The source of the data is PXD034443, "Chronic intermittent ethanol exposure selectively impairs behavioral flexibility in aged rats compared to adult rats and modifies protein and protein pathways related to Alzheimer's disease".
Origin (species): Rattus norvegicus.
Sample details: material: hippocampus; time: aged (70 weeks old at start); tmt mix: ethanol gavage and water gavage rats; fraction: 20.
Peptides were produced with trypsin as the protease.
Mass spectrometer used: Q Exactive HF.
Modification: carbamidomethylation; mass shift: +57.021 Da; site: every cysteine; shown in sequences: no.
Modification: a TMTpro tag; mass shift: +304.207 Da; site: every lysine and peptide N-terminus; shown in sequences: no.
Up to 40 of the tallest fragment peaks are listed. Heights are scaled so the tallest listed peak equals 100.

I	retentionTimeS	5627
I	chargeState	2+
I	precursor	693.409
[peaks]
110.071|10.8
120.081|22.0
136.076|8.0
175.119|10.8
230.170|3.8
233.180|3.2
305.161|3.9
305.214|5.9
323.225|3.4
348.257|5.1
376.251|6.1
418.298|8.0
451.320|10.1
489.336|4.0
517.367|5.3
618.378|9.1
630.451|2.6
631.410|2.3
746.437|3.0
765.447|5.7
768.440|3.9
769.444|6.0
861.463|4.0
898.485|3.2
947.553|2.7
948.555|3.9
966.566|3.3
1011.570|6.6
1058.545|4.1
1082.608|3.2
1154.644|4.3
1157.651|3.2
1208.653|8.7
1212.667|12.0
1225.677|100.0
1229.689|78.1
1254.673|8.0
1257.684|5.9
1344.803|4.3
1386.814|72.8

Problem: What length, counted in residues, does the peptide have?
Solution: Peptide length = 9 residues.

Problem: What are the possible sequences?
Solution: AIEFLSVFR [0.99]

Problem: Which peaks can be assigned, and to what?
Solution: immonium F at 120.08, y1 at 175.12, y2-NH3 at 305.16, cleaved tag at 305.21, a1 at 348.26, b1 at 376.25, b2 at 489.34, b3 at 618.38, b4 at 765.45, y6 at 768.44, b6-H2O at 947.55

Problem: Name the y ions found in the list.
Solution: y1 and y6.

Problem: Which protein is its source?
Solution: tRNA (guanine(37)-N1)-methyltransferase (Trmt5, A6HC55), residues 384 to 392.

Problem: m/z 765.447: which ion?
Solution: The signal at m/z 765.447 is annotated b4: the first 4 residues (AIEF), charge 1+.

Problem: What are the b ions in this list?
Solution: b1, b2, b3 and b4.